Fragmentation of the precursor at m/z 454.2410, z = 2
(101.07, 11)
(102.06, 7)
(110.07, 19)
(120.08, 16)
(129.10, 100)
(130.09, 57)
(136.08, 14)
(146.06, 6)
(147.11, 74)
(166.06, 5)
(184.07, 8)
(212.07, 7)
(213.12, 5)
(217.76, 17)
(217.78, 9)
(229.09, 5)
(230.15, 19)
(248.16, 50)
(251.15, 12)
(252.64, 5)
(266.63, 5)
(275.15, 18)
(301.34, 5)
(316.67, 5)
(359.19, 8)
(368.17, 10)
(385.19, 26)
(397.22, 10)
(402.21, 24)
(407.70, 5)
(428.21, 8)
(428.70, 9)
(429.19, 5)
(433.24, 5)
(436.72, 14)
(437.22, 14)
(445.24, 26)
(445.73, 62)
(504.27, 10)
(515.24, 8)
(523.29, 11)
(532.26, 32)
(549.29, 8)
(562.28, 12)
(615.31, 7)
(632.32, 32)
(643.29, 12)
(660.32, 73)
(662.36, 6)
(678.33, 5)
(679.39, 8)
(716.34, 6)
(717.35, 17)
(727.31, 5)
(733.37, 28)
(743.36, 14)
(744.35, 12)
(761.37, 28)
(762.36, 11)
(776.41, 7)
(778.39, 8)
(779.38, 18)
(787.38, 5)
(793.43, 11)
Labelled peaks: y1-H2O (129.10), y1 (147.11), b5 (660.32), prec-NH3++ (445.73), y1-NH3 (130.09), y2 (248.16), a5 (632.32), b4 (532.26), b6 (761.37), a6 (733.37), b3 (385.19), prec-H2O++ (445.24), y2-H2O (230.15), Imm-F (120.08), b6-H2O (743.36), b5-NH3 (643.29), b6-NH3 (744.35), Imm-Q (101.07), y6 (793.43), y4 (523.29), y6++ (397.22), a4 (504.27), b3-NH3 (368.17), b4-NH3 (515.24), y3-NH3 (359.19), y5 (679.39), y6-NH3 (776.41), b2-NH3 (212.07), y5-NH3 (662.36), b2 (229.09), b4++ (266.63)
Likeliest peptide: NNRFQTK (99%)
Modified residues: none; Bonds covered: 6 of 6; Protein: Dihydrolipoyl dehydrogenase, mitochondrial (Dld, O08749); Protein positions: 340-346; Taxon: Mus musculus; Specificity: one end was not made by the enzyme; Order not fixed by the main ion series: none

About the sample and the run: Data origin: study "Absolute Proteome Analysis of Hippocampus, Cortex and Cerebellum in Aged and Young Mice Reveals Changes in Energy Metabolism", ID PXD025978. The sample originates from Mus musculus. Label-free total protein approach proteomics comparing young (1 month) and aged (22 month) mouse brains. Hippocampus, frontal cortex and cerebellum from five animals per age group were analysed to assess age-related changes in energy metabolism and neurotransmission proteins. Experimental condition: strain: C57BL/10J; extract: SDS lysate, MED FASP LysC and trypsin digest. The digestion used trypsin. Instrument: Q Exactive HF; fragmentation: HCD.